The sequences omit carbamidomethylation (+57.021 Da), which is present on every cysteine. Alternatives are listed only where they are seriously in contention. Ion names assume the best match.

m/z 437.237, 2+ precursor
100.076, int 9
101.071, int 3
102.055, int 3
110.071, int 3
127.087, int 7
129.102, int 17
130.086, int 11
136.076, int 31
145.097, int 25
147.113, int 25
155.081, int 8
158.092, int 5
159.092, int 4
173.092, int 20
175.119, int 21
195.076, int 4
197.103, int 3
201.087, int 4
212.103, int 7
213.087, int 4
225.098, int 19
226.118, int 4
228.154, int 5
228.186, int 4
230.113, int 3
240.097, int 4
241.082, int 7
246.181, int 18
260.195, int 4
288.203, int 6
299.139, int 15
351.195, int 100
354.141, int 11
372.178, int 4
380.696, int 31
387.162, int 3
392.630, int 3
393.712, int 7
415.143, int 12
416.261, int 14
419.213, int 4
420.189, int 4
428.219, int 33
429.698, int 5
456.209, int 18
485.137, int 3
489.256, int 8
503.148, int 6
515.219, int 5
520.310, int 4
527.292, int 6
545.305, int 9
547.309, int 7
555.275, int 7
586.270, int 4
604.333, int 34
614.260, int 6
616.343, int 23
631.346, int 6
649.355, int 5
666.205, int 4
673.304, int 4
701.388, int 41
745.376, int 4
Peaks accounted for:
mz,ion
147.11,y1 +K
246.18,y2 +V
547.31,y5 +ATE
604.33,y6 +G
701.39,y7 +P
351.20,y7²⁺
173.09,b2 +AT
129.10,y1-H2O
130.09,y1-NH3
155.08,b2-H2O
145.10,a2
212.10,GAT-H2O internal
226.12,PGA internal
230.11,GAT internal
456.21,PGATE internal
555.28,PGATEV internal
102.06,imm E
First choice: ATPGATEVK (confidence 99%)
Mods: none; Explained intensity: 47%; Residues the ladder does not order: A1-T2, A5-E7

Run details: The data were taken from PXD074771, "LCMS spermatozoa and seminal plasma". The sample comes from Equus caballus. Conditions of this sample: material: seminal plasma. Digestion was done with trypsin. Instrument: Q Exactive HF, HCD.